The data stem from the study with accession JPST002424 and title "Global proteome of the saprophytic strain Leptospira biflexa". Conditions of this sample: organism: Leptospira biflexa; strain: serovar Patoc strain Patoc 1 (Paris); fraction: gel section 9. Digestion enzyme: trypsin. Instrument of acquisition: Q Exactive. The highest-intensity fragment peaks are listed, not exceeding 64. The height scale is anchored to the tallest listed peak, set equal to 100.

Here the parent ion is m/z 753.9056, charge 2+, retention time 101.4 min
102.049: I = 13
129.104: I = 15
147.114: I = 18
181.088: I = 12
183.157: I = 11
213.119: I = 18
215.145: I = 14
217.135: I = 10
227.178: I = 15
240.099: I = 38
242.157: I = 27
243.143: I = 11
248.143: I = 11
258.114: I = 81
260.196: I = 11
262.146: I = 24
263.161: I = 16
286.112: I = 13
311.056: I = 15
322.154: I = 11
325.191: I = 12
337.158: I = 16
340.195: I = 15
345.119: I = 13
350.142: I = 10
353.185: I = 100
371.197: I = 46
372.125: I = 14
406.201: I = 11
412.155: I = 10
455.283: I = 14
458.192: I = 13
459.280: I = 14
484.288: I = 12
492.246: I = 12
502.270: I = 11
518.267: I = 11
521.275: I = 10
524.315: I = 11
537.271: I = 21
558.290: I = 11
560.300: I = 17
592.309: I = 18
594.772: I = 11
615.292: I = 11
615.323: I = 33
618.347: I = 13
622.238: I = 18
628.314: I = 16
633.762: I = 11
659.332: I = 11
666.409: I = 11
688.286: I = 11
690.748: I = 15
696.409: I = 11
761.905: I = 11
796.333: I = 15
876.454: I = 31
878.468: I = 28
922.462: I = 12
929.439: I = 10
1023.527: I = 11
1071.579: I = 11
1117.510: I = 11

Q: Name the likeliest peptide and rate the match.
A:
  EQIIFPEIQFDK - confident, 99%

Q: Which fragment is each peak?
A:
129.104,y1-H2O
147.114,y1
240.099,b2-H2O
258.114,b2
262.146,y2
340.195,internal-PEI
353.185,b3-H2O
371.197,b3
484.288,b4
518.267,internal-EIQF
537.271,y4
560.300,y9-NH3++
615.323,internal-PEIQF
876.454,y7
1023.527,y8

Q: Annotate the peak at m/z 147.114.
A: m/z: 147.114 | Ion: y1 | Description: the last residue (K), charge 1+

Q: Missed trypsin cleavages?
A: Missed cleavages: none.